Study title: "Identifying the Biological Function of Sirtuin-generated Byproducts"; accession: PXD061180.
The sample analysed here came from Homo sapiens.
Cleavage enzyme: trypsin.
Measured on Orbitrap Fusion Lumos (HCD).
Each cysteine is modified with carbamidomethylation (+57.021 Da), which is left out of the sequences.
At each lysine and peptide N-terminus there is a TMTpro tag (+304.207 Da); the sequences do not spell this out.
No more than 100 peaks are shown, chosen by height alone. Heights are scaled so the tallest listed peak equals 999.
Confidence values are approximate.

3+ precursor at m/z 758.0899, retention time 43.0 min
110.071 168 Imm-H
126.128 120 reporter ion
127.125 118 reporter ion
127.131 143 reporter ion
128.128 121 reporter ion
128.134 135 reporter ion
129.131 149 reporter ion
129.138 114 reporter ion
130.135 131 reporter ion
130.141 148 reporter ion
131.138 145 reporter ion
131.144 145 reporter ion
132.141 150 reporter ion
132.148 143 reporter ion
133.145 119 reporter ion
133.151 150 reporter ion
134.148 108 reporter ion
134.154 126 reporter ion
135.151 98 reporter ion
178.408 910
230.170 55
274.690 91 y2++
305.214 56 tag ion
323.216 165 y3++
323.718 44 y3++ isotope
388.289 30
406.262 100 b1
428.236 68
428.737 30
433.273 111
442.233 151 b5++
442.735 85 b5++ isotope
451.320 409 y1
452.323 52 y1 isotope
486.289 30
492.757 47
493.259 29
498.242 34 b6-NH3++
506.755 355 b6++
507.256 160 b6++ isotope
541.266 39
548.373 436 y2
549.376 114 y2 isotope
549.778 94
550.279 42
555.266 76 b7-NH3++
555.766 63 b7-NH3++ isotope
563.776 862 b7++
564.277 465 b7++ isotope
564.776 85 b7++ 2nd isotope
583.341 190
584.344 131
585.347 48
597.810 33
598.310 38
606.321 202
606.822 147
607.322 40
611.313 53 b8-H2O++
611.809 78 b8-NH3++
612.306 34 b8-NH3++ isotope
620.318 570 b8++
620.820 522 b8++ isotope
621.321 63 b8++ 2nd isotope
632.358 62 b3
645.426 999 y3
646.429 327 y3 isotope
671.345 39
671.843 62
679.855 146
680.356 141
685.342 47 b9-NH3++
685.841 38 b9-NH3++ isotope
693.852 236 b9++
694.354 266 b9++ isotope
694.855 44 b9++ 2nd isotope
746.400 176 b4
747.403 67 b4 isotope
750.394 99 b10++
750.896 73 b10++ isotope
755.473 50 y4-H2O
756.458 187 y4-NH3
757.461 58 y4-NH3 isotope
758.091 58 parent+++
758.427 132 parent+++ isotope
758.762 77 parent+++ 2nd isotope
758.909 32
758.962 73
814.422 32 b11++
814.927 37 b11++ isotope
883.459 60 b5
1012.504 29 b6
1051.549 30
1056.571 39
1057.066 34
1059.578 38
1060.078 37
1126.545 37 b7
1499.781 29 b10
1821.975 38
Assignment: TPENHENLFLQPPK
Probability correct: 99%
Modified residues: only the fixed ones
Monoisotopic mass: 2271.2509 Da
Precursor error: -1.3 ppm
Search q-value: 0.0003
Protein match: Lysine-specific demethylase 3B (KDM3B, Q7LBC6)
Location: 614-627
Measured neutral mass: 2271.248 Da
Order taken from the database: P2-E3